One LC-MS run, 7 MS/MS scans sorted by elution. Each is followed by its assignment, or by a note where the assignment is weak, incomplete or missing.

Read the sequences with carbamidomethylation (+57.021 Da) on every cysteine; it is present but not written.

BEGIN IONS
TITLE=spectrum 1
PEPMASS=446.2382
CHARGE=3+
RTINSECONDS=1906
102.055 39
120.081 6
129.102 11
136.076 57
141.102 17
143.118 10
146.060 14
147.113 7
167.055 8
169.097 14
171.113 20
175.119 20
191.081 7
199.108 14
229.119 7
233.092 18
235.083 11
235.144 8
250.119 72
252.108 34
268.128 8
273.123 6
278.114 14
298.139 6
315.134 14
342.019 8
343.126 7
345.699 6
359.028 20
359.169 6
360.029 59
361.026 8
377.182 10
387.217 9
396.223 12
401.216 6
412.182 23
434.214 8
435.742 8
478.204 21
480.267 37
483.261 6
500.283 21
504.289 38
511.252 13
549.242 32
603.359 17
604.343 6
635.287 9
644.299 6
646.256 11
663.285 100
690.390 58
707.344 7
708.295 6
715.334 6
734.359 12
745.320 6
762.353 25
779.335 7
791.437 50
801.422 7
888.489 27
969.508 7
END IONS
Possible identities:
1. NYVAPTSVSNKR isolated at M+1 (high)
Intensity explained: 38%
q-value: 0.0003
Ions assigned:
mz,ion
250.119,a2
690.390,y6
136.076,Imm-Y
791.437,y7
504.289,y4
480.267,y9++
888.489,y8
175.119,y1
603.359,y5
278.114,b2
396.223,y7++
377.182,b3
387.217,y7-H2O++
435.742,y8-H2O++
359.169,b3-H2O
345.699,y6++

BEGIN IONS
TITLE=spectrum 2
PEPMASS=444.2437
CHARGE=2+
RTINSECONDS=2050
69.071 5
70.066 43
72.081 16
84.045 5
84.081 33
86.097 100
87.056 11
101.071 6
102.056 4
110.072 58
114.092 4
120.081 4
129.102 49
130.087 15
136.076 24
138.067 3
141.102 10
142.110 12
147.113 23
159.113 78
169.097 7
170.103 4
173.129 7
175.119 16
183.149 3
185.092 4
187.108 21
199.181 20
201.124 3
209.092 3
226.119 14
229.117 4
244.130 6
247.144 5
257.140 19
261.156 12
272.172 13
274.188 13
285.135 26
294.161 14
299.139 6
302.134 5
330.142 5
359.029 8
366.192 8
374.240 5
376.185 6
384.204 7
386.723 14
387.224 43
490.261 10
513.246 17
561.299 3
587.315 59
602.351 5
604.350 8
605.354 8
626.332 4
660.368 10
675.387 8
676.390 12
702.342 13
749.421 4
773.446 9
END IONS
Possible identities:
1. HFVEINK isolated at M+1 (fairly high)
Intensity explained: 44%
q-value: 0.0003
Ions assigned:
mz,ion
86.097,Imm-L/I
110.072,Imm-H
129.102,y1-H2O
84.081,Imm-K-NH3
285.135,b2
147.113,y1
257.140,a2
513.246,b4
72.081,Imm-V
130.087,y1-NH3
261.156,y2
87.056,Imm-N
366.192,b3-H2O
384.204,b3
244.130,y2-NH3
376.185,FVE internal
374.240,y3
602.351,y5
84.045,Imm-E-H2O
102.056,Imm-E
120.081,Imm-F
749.421,y6
626.332,b5

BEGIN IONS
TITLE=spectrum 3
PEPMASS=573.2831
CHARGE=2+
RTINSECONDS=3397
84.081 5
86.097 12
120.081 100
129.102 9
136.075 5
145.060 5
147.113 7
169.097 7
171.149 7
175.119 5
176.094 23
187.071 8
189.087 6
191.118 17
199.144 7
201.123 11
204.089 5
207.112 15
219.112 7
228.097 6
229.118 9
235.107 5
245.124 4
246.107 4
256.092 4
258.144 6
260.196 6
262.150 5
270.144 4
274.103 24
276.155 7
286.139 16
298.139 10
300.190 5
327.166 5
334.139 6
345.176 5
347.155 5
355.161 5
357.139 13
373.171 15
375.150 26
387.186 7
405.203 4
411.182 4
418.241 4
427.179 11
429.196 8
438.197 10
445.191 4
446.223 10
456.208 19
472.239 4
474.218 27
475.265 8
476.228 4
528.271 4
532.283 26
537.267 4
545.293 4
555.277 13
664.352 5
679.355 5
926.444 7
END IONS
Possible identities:
1. FADFTSTDLK isolated at M+1 (medium)
Ions assigned:
mz,ion
120.081,Imm-F
191.118,a2
86.097,Imm-L/I
129.102,y1-H2O
147.113,y1
219.112,b2
926.444,y8
260.196,y2
334.139,b3
664.352,y6
84.081,Imm-K-NH3
545.293,y5-H2O

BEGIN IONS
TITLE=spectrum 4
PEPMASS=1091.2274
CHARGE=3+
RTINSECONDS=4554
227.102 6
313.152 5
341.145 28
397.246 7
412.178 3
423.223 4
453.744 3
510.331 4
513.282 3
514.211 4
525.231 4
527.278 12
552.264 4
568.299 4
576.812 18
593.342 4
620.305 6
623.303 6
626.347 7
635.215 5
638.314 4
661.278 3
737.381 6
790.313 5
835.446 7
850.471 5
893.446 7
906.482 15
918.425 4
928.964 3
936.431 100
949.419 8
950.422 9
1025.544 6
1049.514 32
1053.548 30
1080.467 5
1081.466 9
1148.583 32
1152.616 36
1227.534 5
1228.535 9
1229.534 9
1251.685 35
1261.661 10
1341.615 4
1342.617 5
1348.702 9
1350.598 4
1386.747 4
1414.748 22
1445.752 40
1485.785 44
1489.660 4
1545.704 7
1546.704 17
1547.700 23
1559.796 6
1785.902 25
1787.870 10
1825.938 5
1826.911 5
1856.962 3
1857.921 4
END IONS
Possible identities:
1. LITHQNQAFVVYAPENPSIVIPSEAEFEK isolated at M+1 (high)
Intensity explained: 76%
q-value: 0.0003
Ions assigned:
mz,ion
936.431,y8
1485.785,b13
1445.752,y13
1152.616,b10
1251.685,b11
1049.514,y9
1148.583,y10
1053.548,b9
341.145,PEN internal
1785.902,y16
1414.748,b12
576.812,b10++
906.482,b8
527.278,b9++
1261.661,y11
1348.702,y12
893.446,y16++
626.347,b11++
835.446,b7
397.246,PSIV internal
227.102,PE internal
1559.796,y14
623.303,y5
1825.938,b16
568.299,b10-NH3++
918.425,y8-H2O
423.223,y3
593.342,b5
510.331,PSIVI internal
638.314,PENPSI internal
514.211,PSEAE internal
1386.747,a12
552.264,y4
525.231,PENPS internal
453.744,b8++
928.964,y17++

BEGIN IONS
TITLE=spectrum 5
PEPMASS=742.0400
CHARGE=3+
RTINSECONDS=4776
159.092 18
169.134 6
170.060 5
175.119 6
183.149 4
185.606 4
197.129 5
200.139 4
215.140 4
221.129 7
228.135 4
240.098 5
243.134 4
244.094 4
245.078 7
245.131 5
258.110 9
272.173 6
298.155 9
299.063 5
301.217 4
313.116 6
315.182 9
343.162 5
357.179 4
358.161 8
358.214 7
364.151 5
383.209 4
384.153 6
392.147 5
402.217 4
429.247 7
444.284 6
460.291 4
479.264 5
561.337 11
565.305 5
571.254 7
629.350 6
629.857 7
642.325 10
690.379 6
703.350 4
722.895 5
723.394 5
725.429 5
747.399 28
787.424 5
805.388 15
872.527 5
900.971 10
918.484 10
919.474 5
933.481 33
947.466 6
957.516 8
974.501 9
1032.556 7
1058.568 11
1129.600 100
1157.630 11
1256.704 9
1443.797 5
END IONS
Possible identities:
1. SSTFDEIWKPVWGETATIR isolated at M+1 (high)
Intensity explained: 58%
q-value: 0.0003
Ions assigned:
mz,ion
1129.600,y10
933.481,y8
747.399,y7
159.092,Imm-W
561.337,y5
900.971,y15++
315.182,WK internal
974.501,y16++
258.110,b3-H2O
358.161,DEI internal
629.857,y11++ M+1
245.078,DE internal
1032.556,y9
169.134,PV-CO internal
629.350,y11++
690.379,y6
175.119,y1
565.305,y10++
392.147,FDE internal
364.151,TFD internal
197.129,PV internal
1443.797,y12
215.140,TI internal
243.134,EI internal
383.209,PVW internal
460.291,y4

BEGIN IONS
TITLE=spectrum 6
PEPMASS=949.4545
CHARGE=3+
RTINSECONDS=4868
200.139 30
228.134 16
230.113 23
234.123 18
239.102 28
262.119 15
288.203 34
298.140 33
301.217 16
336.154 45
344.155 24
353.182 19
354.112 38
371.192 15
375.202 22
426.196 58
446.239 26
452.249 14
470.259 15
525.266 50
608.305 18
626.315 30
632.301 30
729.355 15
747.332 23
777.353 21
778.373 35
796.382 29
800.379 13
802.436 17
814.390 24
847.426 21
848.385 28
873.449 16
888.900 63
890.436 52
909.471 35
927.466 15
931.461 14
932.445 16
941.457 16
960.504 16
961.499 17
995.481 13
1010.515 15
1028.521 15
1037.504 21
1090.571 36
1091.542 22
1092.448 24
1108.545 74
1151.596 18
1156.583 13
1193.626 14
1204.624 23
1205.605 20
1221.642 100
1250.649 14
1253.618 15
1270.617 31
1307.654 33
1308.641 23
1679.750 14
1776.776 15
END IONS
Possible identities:
1. ELQVLSPSLTPPFTIEDETDGGDDLR isolated at M+2 (fairly high)
Intensity explained: 18%
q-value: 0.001
Ions assigned:
mz,ion
888.900,y16++
288.203,y2
632.301,y6
848.385,y8
1092.448,y10
747.332,y7
353.182,b3-H2O
371.192,b3
470.259,b4
1776.776,y16
1679.750,y15
452.249,b4-H2O

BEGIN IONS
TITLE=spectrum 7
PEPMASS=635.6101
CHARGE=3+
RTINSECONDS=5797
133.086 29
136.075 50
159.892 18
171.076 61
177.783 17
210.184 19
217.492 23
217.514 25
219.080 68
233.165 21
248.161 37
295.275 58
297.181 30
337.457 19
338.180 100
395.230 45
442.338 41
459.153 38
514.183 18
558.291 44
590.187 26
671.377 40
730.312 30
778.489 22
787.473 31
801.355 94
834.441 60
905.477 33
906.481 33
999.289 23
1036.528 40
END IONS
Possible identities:
1. DMETMMQMAYLYFTK isolated at M+2 (high)
Intensity explained: 38%
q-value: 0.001
Ions assigned:
mz,ion
219.080,a2
834.441,y6
136.075,Imm-Y
395.230,y3
558.291,y4
671.377,y5
459.153,b4-H2O
248.161,y2
906.481,y7 M+1
905.477,y7

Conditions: The sample was obtained from Segatella baroniae B14. Experimental condition: strain: B14; material: cells; medium: M2-B. Cleavage enzyme: trypsin. Recorded with HCD fragmentation (instrument: Q Exactive HF).